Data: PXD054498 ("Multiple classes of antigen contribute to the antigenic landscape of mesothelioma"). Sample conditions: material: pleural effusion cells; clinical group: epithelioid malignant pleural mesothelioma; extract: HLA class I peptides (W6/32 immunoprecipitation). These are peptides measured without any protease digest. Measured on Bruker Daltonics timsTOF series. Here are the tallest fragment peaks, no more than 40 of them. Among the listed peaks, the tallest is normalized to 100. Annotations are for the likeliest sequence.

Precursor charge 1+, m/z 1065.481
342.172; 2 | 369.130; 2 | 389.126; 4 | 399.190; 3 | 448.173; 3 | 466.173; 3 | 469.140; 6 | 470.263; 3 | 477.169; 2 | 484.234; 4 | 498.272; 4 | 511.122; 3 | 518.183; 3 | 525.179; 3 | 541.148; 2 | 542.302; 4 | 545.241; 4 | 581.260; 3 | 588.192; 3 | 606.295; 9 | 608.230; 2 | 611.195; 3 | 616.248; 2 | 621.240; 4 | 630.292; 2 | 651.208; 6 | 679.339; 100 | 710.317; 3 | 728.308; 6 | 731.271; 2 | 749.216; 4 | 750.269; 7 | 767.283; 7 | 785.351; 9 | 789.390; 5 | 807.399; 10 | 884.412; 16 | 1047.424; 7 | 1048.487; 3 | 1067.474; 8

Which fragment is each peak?
679.339 -> y6, 807.399 -> y7 +Q, 581.260 -> b5, 728.308 -> b6 +F, 785.351 -> b7 +G, 884.412 -> b8 +V, 710.317 -> b6-H2O, 1048.487 -> precursor-NH3, 498.272 -> internal-PPFGV

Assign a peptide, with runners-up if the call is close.
  EEQPPFGVY, high

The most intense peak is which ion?
At m/z 679.339: y6, corresponding to the last 6 residues (PPFGVY), charge 1+.